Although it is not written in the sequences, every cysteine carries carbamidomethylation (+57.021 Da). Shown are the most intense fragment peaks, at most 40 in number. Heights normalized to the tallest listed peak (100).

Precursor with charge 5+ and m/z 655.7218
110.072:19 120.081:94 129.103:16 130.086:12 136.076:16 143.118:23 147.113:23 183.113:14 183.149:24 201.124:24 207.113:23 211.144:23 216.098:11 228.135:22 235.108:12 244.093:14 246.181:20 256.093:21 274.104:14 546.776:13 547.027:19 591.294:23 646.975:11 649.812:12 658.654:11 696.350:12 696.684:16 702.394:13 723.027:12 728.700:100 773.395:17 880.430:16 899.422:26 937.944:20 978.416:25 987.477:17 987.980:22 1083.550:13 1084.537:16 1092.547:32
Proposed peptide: LNN[+0.9840]QSFGTDLPLVDHQVEEHNIFHNEVK
Posterior probability: 45%
Not ruled out: LNNQ[+0.9840]SFGTDLPLVDHQVEEHNIFHNEVK, probability 40%
The peaks do not settle the modification site.
Protein's organism: Homo sapiens
Measured neutral mass: 3273.573 Da
Assigned peaks for the leading candidate:
110.072	Imm-H
120.081	Imm-F
129.103	y1-H2O
130.086	y1-NH3
147.113	y1
183.149	int(LP-CO)
207.113	int(SF-CO)
211.144	int(LP)
216.098	int(QS)
228.135	b2
235.108	int(SF)
244.093	int(N[+0.9840]Q)
246.181	y2
256.093	int(GTD-H2O)
274.104	int(GTD)
658.654	y16^3
696.350	y17^3
696.684	y17^3 13C
728.700	y18^3
773.395	y6
880.430	y14^2
937.944	y15^2
978.416	b9
987.477	y16^2
987.980	y16^2 13C
1083.550	y18-H2O^2
1092.547	y18^2

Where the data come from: Sample organism: Homo sapiens. Sample conditions: material: saliva; clinical group: healthy; fraction: 6. Peptides were produced with trypsin as the protease. Fragmentation: HCD.